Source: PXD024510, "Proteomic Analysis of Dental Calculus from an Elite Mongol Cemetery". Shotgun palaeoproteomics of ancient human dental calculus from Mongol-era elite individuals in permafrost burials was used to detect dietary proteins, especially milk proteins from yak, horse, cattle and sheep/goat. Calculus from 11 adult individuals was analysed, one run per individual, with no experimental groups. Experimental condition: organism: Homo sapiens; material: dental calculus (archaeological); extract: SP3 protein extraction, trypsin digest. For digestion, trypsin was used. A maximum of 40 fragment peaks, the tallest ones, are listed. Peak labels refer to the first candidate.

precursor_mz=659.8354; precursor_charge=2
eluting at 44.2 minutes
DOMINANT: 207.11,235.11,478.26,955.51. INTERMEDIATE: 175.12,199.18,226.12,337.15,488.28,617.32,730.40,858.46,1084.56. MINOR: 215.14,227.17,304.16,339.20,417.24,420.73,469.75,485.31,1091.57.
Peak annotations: y1 = 175.12, y2 = 304.16, y3 = 417.24, y4 = 488.28, y5 = 617.32, y6 = 730.40, y7 = 858.46, y8 = 955.51, y8^2 = 478.26, y9 = 1084.56, b2 = 235.11, y7-H2O^2 = 420.73, y8-NH3^2 = 469.75, a2 = 207.11, internal PQ = 226.12, internal PQI = 339.20
Possible peptides:
- AYEPQIEALQ[+0.9840]R (0.99)
Mods: deamidation on Q10
Precursor error: -0.2 ppm
Bond coverage: 9 of 10
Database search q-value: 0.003